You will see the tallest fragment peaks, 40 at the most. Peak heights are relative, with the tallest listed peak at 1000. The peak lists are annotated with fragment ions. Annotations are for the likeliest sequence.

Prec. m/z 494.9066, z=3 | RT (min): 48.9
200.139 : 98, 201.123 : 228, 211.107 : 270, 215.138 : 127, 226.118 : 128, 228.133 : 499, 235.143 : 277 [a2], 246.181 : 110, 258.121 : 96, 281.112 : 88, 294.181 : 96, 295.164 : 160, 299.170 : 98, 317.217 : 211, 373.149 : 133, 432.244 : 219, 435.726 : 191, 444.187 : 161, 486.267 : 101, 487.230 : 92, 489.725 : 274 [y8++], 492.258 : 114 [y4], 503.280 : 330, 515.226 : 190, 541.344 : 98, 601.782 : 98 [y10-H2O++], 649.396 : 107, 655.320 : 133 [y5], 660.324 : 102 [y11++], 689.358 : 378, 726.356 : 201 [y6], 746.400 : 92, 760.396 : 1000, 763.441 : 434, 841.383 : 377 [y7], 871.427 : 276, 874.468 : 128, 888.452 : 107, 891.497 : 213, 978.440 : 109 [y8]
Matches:
1) YVELHDAYMSVR (prob. 0.99)
Formula: C66H99N17O20S
Error: +0.5 ppm
Intensity explained: 21%
Cleavages seen: 6 of 11
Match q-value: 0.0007
Observed mass: 1481.698 Da
Order taken from the database: V2-L4, M9-R12

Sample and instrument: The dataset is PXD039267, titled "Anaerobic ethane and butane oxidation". The enzyme used for digestion was trypsin. Data were collected with HCD fragmentation on Q Exactive.